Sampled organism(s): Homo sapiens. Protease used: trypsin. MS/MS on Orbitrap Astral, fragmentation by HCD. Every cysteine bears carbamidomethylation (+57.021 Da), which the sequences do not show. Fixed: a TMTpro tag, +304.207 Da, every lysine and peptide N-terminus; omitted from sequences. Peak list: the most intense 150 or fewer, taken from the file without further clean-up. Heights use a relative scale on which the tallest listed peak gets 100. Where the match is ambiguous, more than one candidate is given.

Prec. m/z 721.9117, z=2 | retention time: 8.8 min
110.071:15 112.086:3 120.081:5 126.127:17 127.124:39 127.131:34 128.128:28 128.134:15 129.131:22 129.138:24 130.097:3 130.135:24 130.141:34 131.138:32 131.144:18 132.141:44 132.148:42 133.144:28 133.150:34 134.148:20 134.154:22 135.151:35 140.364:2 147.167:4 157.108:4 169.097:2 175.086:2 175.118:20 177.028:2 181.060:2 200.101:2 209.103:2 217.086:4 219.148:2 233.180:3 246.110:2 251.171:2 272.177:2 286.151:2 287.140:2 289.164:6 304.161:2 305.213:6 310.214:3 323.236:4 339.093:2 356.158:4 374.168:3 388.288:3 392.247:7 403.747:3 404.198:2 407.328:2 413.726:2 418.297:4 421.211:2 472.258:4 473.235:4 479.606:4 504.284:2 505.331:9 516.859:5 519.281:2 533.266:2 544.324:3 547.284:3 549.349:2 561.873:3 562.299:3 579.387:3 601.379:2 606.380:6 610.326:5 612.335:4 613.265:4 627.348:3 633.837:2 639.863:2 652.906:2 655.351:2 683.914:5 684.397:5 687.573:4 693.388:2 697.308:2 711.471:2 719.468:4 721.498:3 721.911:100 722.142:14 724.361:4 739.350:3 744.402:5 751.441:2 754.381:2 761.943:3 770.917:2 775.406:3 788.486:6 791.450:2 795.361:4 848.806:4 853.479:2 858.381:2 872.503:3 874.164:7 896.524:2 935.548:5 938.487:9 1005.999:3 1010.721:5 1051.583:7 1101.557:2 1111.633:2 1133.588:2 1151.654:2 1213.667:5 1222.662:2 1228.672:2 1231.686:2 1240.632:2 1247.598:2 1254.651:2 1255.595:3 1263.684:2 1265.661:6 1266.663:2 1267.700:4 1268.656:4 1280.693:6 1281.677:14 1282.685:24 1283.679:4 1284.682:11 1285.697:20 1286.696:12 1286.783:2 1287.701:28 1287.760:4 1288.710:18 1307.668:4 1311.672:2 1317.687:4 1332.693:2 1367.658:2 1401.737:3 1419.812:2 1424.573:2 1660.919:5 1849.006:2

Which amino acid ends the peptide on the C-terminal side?
The residue is arginine (R).

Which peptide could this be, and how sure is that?
SLTLSFVSER (very high, 99%)

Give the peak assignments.
175.118 is y1; 304.161 is y2; 724.361 is y6; 938.487 is y8; 1051.583 is y9; 392.247 is b1; 505.331 is b2; 606.380 is b3; 719.468 is b4; 157.108 is y1-H2O; 286.151 is y2-H2O; 287.140 is y2-NH3; 374.168 is y3-NH3; 472.258 is y4-H2O; 473.235 is y4-NH3; 788.486 is b5-H2O; 935.548 is b6-H2O; 721.911 is precursor^2; 421.211 is internal SFVS; 112.086 is immonium R-NH3; 120.081 is immonium F; 305.213 is tag ion; 126.127 is tag reporter; 127.124 is tag reporter; 127.131 is tag reporter; 128.128 is tag reporter; 128.134 is tag reporter; 129.131 is tag reporter; 129.138 is tag reporter; 130.135 is tag reporter; 130.141 is tag reporter; 131.138 is tag reporter; 131.144 is tag reporter; 132.141 is tag reporter; 132.148 is tag reporter; 133.144 is tag reporter; 133.150 is tag reporter; 134.148 is tag reporter; 134.154 is tag reporter; 135.151 is tag reporter

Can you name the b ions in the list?
b1, b2, b3 and b4.

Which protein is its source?
Leucine zipper protein 1 (LUZP1, Q86V48), residues 188 to 197.